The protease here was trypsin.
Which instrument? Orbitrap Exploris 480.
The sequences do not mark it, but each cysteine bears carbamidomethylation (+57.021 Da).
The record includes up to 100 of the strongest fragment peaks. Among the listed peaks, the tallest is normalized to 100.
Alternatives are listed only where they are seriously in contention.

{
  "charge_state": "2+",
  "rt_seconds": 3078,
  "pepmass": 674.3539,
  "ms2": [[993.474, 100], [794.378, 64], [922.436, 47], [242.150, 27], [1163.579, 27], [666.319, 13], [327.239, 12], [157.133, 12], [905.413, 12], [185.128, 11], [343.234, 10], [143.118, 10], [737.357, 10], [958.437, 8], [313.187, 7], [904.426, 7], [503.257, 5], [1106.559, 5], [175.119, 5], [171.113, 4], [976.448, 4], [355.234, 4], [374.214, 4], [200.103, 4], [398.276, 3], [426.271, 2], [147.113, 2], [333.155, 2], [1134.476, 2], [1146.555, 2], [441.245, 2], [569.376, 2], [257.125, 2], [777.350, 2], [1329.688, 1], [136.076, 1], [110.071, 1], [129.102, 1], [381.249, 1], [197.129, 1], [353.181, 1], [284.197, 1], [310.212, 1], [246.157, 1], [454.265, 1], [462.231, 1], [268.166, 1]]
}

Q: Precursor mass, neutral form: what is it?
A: Taking the proton mass 1.00728 off the m/z and then multiplying by 2 gives 1346.693 Da.

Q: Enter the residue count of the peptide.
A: A total of 13 residues.

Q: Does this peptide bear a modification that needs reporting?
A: None.

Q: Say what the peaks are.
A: 136.08 -> immonium Y; 143.12 -> int(LG-CO); 157.13 -> a(2); 171.11 -> int(LG); 175.12 -> y(1); 185.13 -> b(2); 200.10 -> int(AQ); 242.15 -> b(3); 246.16 -> y(2); 257.13 -> int(AQG); 284.20 -> int(LGI); 313.19 -> int(IAQ); 327.24 -> a(4); 355.23 -> b(4); 374.21 -> y(3); 398.28 -> a(5); 426.27 -> b(5); 503.26 -> y(4); 666.32 -> y(5); 737.36 -> y(6); 777.35 -> y(7)-NH3; 794.38 -> y(7); 904.43 -> y(8)-H2O; 905.41 -> y(8)-NH3; 922.44 -> y(8); 976.45 -> y(9)-NH3; 993.47 -> y(9); 1106.56 -> y(10); 1146.56 -> y(11)-NH3; 1163.58 -> y(11)

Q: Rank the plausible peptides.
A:
#1 ALGIAQGAYEQAR | confident, 99%

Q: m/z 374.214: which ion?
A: Ion: y(3). m/z: 374.214. Corresponds to the last 3 residues (QAR), charge 1+.

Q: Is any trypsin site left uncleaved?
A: None were missed.